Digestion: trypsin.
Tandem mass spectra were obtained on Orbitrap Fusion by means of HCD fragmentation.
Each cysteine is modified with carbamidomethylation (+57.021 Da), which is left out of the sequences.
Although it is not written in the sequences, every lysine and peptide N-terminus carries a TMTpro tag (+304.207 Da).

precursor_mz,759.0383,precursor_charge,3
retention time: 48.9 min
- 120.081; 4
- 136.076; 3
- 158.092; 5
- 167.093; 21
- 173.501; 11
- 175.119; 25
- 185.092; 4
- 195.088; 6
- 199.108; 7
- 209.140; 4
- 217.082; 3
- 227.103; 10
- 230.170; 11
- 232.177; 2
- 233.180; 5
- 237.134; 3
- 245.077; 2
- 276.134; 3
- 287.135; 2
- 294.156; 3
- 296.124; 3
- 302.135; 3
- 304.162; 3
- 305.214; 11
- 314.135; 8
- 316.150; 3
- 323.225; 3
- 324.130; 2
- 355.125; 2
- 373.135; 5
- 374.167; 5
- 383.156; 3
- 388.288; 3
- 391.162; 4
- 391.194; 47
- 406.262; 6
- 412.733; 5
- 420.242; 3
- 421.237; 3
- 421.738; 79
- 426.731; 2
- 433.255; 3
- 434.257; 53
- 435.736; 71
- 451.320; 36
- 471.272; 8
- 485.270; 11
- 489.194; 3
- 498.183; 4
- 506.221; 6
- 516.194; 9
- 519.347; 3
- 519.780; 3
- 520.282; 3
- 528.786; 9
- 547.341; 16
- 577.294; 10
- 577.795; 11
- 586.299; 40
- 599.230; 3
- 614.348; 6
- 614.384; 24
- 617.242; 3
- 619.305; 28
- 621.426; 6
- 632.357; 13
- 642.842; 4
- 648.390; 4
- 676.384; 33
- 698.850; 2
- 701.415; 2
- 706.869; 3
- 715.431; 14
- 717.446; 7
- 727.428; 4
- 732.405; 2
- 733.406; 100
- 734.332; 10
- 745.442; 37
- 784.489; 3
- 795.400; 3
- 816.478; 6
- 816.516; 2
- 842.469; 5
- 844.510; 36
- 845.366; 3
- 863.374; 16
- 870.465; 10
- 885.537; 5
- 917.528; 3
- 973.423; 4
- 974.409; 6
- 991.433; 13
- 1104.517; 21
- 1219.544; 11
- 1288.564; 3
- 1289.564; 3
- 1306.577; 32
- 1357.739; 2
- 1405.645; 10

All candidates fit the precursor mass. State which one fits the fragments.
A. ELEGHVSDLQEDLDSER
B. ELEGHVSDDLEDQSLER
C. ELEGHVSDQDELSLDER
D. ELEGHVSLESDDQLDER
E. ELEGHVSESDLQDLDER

(A)
Matched b and y ions per candidate: 23 for A, 15 for B, 16 for C, 13 for D and 13 for E.

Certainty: 99%
Assigned peaks:
ion	m/z
y1-NH3	158.092
int GH-CO	167.093
y1	175.119
int GH	195.088
int HV-CO	209.140
int SE	217.082
int HV	237.134
int ED	245.077
y2-NH3	287.135
int GHV	294.156
int VSD	302.135
y2	304.162
intact tag	305.214
int SDL	316.150
int EGH	324.130
int QED-H2O	355.125
int QED	373.135
y3-NH3	374.167
y3	391.194
a1	406.262
b5-H2O++	426.731
b1	434.257
b5++	435.736
b6++	485.270
y4-NH3	489.194
y4	506.221
a2	519.347
b7-H2O++	519.780
b7-H2O++ iso1	520.282
b7++	528.786
b2	547.341
b8-H2O++	577.294
b8-H2O++ iso1	577.795
b8++	586.299
y5	619.305
b9++	642.842
a3	648.390
b3	676.384
b10++	706.869
b4	733.406
y6	734.332
a5	842.469
y7-H2O	845.366
y7	863.374
b5	870.465
y8-H2O	973.423
y8-NH3	974.409
y8	991.433
y9	1104.517
y10	1219.544
y11-H2O	1288.564
y11-H2O iso1	1289.564
y11	1306.577
y12	1405.645